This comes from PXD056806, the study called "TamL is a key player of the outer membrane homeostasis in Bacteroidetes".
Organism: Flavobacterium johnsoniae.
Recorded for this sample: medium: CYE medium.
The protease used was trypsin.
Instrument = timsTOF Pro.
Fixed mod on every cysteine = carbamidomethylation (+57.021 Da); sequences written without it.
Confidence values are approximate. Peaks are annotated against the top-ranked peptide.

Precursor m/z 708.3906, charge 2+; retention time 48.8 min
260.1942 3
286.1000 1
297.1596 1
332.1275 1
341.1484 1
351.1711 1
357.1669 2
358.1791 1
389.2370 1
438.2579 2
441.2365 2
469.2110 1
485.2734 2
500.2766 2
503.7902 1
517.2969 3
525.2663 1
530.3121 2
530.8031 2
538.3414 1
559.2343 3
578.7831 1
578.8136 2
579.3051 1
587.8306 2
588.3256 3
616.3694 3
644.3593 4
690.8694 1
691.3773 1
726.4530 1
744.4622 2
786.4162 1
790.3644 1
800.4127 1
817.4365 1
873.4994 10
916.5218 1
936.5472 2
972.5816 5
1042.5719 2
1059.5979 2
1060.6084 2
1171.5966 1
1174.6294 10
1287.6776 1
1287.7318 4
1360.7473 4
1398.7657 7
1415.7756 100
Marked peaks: 260.1942 y2 +LK, 389.2370 y3 +E, 517.2969 y4 +Q, 616.3694 y5 +V, 744.4622 y6 +K, 873.4994 y7 +E, 972.5816 y8 +V, 1059.5979 y9 +S, 530.3121 y9++, 1174.6294 y10 +D, 587.8306 y10++, 1287.7318 y11 +L, 644.3593 y11++, 800.4127 b8, 500.2766 y4-NH3, 726.4530 y6-H2O, 1042.5719 y9-NH3, 578.8136 y10-H2O++, 579.3051 y10-NH3++, 525.2663 b6-H2O, 441.2365 b9-H2O++, 1415.7756 precursor, 485.2734 int(EKVQ), 1060.6084 y9 iso1
Best hit: GALDSVEKVQELK
Estimated probability: 0.99
Modifications: none; Molecular formula: C61H106N16O22; Monoisotopic mass: 1414.7668 Da; Organism: Flavobacterium johnsoniae; Measured neutral mass: 1414.767 Da; Order taken from the database: G1-A2, L12-K13